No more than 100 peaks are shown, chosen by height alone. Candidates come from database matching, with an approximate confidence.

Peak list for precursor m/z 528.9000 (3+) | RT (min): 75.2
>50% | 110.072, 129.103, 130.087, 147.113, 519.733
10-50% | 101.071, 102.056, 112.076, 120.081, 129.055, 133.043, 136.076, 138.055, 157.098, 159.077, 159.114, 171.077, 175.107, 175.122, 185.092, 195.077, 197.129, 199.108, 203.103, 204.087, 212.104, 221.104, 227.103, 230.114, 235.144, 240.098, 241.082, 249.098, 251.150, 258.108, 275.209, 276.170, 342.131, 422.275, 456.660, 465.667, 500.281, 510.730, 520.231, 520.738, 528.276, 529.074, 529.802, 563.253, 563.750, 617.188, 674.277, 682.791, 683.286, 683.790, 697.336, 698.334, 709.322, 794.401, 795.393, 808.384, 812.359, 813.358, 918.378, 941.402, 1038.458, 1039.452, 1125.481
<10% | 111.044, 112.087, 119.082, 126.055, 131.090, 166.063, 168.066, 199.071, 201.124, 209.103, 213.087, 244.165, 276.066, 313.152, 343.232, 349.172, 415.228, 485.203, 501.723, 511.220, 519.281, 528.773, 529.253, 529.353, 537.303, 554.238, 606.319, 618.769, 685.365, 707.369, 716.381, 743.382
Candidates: {"TTQQ(deam)SPEDC(cam)DFKK": "90%", "TTQ(deam)QSPEDC(cam)DFKK": "10%"}
Localization is not certain.
Modifications: deamidation on Q4 and carbamidomethylation on C9
Elemental formula: C65H101N17O27S
Calculated mass: 1583.6774 Da
Error: +0.5 ppm
Intensity explained: 50%
Cleavages seen: 10 of 12
Source protein: Cathelicidin antimicrobial peptide (CAMP, P49913)
Protein positions: 89-101
Observed mass: 1583.678 Da
Peak assignments, taking the likeliest candidate:
- 147.11: y1
- 275.21: y2
- 422.28: y3
- 537.30: y4
- 697.34: y5
- 349.17: y5^2
- 812.36: y6
- 941.40: y7
- 1038.46: y8
- 519.73: y8^2
- 1125.48: y9
- 563.25: y9^2
- 203.10: b2
- 129.10: y1-18
- 130.09: y1-17
- 510.73: y8-18^2
- 511.22: y8-17^2
- 554.24: y9-18^2
- 618.77: y10-18^2
- 682.79: y11-18^2
- 683.29: y11-17^2
- 185.09: b2-18
- 313.15: b3-18
- 175.11: a2
- 342.13: int. PED
- 617.19: int. PEDC(cam)D
- 101.07: immonium Q
- 102.06: immonium E
- 120.08: immonium F
- 133.04: immonium C(cam)
- 131.09: y1-17 M+1
- 520.23: y8^2 M+1
- 563.75: y9^2 M+1
- 683.79: y11-17^2 M+1
- 698.33: y5 M+1
- 813.36: y6 M+1
- 1039.45: y8 M+1

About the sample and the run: The sample comes from Homo sapiens. Recorded for this sample: material: ejaculated spermatozoa. Digest: trypsin. The data were collected using HCD fragmentation.